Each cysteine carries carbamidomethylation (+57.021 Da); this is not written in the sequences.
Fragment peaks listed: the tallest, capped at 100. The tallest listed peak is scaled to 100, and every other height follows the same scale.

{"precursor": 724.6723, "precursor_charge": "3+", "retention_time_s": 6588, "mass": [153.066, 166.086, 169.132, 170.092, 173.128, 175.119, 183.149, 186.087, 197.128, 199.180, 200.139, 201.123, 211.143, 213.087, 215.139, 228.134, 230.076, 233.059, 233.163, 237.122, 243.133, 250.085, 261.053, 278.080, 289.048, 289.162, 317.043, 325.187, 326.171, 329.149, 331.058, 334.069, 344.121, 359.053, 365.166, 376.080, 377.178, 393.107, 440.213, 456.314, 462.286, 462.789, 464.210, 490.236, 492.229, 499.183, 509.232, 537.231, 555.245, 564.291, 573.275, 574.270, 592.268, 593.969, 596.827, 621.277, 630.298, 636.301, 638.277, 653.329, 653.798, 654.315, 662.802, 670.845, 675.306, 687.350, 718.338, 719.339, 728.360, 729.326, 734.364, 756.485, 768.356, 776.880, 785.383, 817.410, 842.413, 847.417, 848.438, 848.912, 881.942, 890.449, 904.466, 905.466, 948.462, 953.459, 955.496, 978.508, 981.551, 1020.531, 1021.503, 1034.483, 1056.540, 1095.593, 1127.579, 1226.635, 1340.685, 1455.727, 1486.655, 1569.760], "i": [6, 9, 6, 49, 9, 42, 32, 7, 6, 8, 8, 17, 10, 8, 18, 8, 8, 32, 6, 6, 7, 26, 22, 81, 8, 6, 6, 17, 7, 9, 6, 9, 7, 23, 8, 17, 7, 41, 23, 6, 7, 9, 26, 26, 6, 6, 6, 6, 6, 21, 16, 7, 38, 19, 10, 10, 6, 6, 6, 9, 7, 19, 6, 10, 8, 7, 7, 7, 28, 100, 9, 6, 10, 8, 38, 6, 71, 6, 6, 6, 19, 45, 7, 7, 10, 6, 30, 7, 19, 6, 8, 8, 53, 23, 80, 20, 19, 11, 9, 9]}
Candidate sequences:
* NM(diox)DPLNDNVATLLHQSSDR, fairly high
Molecular formula: C87H142N28O35S; Theoretical neutral mass: 2170.9913 Da; Share of listed intensity explained: 64%; Backbone bonds with an ion: 15 of 18; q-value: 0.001; Observed mass: 2170.995 Da; Order taken from the database: N1-M2, P4-L5, S17-D18
Fragment ions:
175.119  y1
183.149  int. PL-CO
197.128  int. TL-H2O
200.139  int. LN-CO
211.143  int. PL
213.087  int. DP
215.139  int. TL
228.134  int. LN
230.076  int. ND
250.085  a2
261.053  b2-NH3
278.080  b2
325.187  int. PLN
326.171  int. DPL
344.121  int. NDN
365.166  y6²⁺
376.080  b3-NH3
377.178  y3
393.107  b3
440.213  int. DPLN
464.210  y4
564.291  y10²⁺
592.268  y5
593.969  y16³⁺
653.329  int. PLNDNV
670.845  y12²⁺
728.360  y13²⁺
729.326  y6
776.880  y14-NH3²⁺
785.383  y14²⁺
842.413  y7
881.942  y16-NH3²⁺
890.449  y16²⁺
955.496  y8
1056.540  y9
1127.579  y10
1226.635  y11
1340.685  y12
1455.727  y13
1569.760  y14

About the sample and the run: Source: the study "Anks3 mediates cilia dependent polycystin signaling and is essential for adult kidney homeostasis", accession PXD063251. The sample is from Mus musculus. Sample details: strain: Pkd1 flox/flox; Pax8rtTA; TetOCre; material: primary kidney cell culture; extract: anti-Anks3 immunoprecipitate, 75 kDa gel band. Proteins were subjected to digestion with trypsin. Instrument for these spectra: Q Exactive Plus.